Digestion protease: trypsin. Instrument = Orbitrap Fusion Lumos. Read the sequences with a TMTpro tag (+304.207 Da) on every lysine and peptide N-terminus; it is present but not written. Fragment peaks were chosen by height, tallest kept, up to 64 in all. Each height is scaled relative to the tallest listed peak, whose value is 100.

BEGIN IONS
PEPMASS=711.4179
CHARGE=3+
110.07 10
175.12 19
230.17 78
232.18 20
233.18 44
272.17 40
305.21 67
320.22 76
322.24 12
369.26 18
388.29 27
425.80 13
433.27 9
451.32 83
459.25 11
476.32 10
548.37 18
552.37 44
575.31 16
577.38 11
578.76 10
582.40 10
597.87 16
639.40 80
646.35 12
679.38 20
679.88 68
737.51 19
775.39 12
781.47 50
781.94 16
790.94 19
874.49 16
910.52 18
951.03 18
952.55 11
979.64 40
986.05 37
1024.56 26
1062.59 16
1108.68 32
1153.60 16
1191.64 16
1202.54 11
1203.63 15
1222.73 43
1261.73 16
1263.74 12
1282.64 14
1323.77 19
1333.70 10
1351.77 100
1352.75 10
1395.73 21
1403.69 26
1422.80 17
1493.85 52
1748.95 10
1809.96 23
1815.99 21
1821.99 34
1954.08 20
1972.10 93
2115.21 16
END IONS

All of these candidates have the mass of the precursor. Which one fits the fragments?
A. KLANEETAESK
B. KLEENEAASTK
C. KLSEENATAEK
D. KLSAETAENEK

B - KLEENEAASTK. Matched fragment ions of the b and y series: 6 for A, 19 for B, 6 for C and 6 for D.

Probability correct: 0.99
Annotated peaks: 305.21 = intact tag, 369.26 = b1++, 425.80 = b2++, 451.32 = y1, 552.37 = y2, 639.40 = y3, 737.51 = b1, 781.47 = y5, 781.94 = b9-H2O++, 790.94 = b9++, 910.52 = y6, 979.64 = b3, 1024.56 = y7, 1108.68 = b4, 1153.60 = y8, 1222.73 = b5, 1282.64 = y9, 1323.77 = a6, 1351.77 = b6, 1395.73 = y10, 1422.80 = b7, 1493.85 = b8